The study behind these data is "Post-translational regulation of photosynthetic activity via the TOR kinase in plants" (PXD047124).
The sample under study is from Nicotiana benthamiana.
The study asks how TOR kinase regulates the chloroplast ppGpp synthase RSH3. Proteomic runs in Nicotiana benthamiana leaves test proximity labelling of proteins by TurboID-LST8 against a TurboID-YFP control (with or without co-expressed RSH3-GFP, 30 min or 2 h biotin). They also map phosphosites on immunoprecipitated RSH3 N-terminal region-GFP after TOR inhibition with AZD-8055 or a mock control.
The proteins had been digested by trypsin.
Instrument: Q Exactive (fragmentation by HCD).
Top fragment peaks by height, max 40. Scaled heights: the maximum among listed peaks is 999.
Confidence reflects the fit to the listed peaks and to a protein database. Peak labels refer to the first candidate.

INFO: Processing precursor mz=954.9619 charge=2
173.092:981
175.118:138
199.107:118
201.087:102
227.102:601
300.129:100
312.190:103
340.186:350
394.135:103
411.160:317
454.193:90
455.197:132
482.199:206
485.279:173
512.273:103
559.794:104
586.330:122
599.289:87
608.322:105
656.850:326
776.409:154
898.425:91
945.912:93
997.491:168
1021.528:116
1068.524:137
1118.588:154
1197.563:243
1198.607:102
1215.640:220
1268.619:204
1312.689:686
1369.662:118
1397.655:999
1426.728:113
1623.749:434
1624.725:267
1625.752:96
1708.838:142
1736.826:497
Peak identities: 173.09: y2; 199.11: internal-EP-CO; 201.09: internal-AE; 227.10: internal-EP; 340.19: internal-PEI; 512.27: y5; 599.29: b11++; 898.43: b8; 997.49: b9; 1068.52: b10; 1197.56: b11; 1268.62: b12; 1369.66: a13; 1397.66: b13; 1623.75: b15; 1708.84: a16; 1736.83: b16
Match: LDRPADETVAEAEPEIPG (confidence 90%)
Monoisotopic mass: 1907.9113 Da; Mass error: -1.0 ppm; Intensity explained: 57%; Bond coverage: 8 of 17; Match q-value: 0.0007; Source protein: Small ribosomal subunit protein eS1 (cyc07, Q285L8); Residues: 243-260; Precursor neutral mass: 1907.909 Da; Peptide ends: one end was not made by the enzyme